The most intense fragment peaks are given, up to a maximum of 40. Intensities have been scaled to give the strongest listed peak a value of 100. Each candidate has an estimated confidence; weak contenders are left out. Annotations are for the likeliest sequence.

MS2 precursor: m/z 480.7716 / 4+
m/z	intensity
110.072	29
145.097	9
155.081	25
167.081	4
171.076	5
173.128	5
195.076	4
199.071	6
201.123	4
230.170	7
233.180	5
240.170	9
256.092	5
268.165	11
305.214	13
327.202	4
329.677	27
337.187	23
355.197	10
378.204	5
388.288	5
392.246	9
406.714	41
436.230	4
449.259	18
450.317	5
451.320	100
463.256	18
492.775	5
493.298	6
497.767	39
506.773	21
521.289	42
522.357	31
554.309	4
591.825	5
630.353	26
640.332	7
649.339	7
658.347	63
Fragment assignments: y1 +K[+304.2071] (451.320); y2 +A (522.357); b1 +[+304.2071]-S (392.246); b2 +E (521.289); b3 +H (658.347); b3 2+ (329.677); b4 2+ +P (378.204); b5 2+ +G (406.714); b6 2+ +L (463.256); b7 2+ +S (506.773); b9 2+ +IG (591.825); b10 2+ +D (649.339); b3-H2O (640.332); b7-H2O 2+ (497.767); b8-H2O 2+ (554.309); a2 (493.298); a3 (630.353); internal-PG (155.081); internal-LS-CO (173.128); internal-LS (201.123); internal-PGL (268.165); internal-PGLS (355.197); imm(H) (110.072); tag ion (305.214)
Possible peptides:
#1 [+304.2071]-SEHPGLSIGDTAK[+304.2071] 99%
Modifications: a TMTpro tag on the N-terminus and a TMTpro tag on K13
Chemical formula: C71[13C]14H140N18[15N]4O27
Monoisotopic mass: 1919.0609 Da
Precursor mass error: -1.9 ppm
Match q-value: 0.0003
Measured neutral mass: 1919.057 Da

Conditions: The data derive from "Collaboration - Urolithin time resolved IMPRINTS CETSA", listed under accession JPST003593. Sampled organism(s): Homo sapiens. Sample conditions: strain: HEK293; material: cells; fraction: 8. enzyme=trypsin. The mass spectrometer used was Q Exactive, with HCD as the fragmentation method.